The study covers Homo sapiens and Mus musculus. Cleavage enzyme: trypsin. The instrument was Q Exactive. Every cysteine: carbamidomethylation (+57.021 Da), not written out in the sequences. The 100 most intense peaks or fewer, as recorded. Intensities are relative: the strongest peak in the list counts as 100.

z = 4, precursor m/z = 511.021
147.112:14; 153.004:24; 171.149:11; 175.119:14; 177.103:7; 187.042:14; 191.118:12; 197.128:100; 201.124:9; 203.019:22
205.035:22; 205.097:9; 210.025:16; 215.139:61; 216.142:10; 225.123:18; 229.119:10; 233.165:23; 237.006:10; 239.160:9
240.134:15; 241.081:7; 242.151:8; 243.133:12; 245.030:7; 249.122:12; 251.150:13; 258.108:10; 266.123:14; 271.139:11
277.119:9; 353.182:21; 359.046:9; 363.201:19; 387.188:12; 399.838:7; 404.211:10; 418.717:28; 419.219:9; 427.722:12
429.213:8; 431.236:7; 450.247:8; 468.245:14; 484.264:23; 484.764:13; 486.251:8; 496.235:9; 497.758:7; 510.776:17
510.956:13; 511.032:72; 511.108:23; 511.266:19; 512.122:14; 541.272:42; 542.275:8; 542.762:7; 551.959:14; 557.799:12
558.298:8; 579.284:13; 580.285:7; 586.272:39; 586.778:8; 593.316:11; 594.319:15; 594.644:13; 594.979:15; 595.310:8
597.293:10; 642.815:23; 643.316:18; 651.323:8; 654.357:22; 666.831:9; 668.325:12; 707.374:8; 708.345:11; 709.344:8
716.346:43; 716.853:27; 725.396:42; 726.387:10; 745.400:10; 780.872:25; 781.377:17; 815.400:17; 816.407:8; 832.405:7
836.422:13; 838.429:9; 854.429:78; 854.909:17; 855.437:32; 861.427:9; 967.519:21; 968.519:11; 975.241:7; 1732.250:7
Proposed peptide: EIQEKLDAFIEALHQEK
Conf.: 99%
PTMs: none | Elemental formula: C91H145N23O30 | Matched intensity: 37% | Backbone bonds with an ion: 11 of 16 | Neutral mass: 2040.055 Da | Residues whose order the peaks leave open: E1-I2, Q3-K5, L6-D7, Q15-E16
Peak labels:
ion	m/z
y(1)	147.11
a(2)	215.14
a(2) 13C	216.14
b(2)-H2O	225.12
b(2)	243.13
y(4)^2+	271.14
b(3)-H2O	353.18
y(6)^2+	363.20
y(3)-NH3	387.19
y(3)	404.21
y(7)-H2O^2+	418.72
y(7)-H2O^2+ 13C	419.22
y(7)^2+	427.72
internal ALHQ	450.25
y(8)^2+	484.26
y(8)^2+ 13C	484.76
y(4)	541.27
y(4) 13C	542.28
y(9)^2+	557.80
y(9)^2+ 13C	558.30
y(10)^2+	593.32
b(10)^2+	594.32
y(5)	654.36
y(12)^2+	707.37
y(6)	725.40
y(7)-H2O	836.42
b(7)-H2O	838.43
y(7)	854.43
y(7) 13C	855.44
y(8)	967.52
y(8) 13C	968.52